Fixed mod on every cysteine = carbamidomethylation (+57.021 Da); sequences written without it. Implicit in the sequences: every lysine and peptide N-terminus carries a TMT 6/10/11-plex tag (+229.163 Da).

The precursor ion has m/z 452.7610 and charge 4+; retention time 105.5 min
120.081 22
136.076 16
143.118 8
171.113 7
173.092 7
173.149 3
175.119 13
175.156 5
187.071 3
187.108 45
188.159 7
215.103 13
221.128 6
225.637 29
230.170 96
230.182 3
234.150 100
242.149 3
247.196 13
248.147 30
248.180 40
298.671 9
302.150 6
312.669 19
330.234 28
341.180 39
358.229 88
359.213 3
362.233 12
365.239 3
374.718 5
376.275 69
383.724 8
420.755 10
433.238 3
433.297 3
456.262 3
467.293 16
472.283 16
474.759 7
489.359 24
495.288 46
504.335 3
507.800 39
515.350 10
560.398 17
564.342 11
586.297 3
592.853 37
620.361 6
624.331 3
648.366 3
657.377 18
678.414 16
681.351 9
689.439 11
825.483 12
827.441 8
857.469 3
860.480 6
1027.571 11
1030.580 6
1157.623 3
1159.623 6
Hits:
1. QHEGLATFYRK - 99%
Mass error: +0.1 ppm
Share of listed intensity explained: 60%
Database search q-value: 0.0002
Order not fixed by the main ion series: T7-R10
Ions assigned: 120.081 (immonium F); 136.076 (immonium Y); 143.118 (internal GL-CO); 171.113 (internal GL); 173.092 (internal AT); 187.071 (internal EG); 230.170 (whole tag); 242.149 (internal GLA); 248.147 (b2^2); 312.669 (b3^2); 330.234 (a1); 341.180 (b4^2); 358.229 (b1); 376.275 (y1); 433.238 (b6^2); 467.293 (a2); 472.283 (y5^2); 474.759 (b7-H2O^2); 495.288 (b2); 507.800 (y6^2); 515.350 (y2-NH3); 564.342 (y7^2); 592.853 (y8^2); 624.331 (b3); 648.366 (y9-H2O^2); 657.377 (y9^2); 678.414 (y3-NH3); 681.351 (b4); 825.483 (y4-NH3)

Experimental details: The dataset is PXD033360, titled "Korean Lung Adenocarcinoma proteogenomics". Sample source (organism): Homo sapiens. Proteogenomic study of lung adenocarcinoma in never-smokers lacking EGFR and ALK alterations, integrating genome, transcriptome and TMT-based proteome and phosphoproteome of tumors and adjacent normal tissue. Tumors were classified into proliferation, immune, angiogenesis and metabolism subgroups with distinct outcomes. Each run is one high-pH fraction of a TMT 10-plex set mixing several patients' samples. Experimental condition: material: lung tissue; clinical group: never-smoker lung adenocarcinoma without EGFR or ALK alteration; extract: tryptic peptides, high-pH reversed-phase fraction, global proteome; fraction: 10. Cleaved with trypsin. The measurements used Q Exactive as the mass spectrometer and HCD for fragmentation.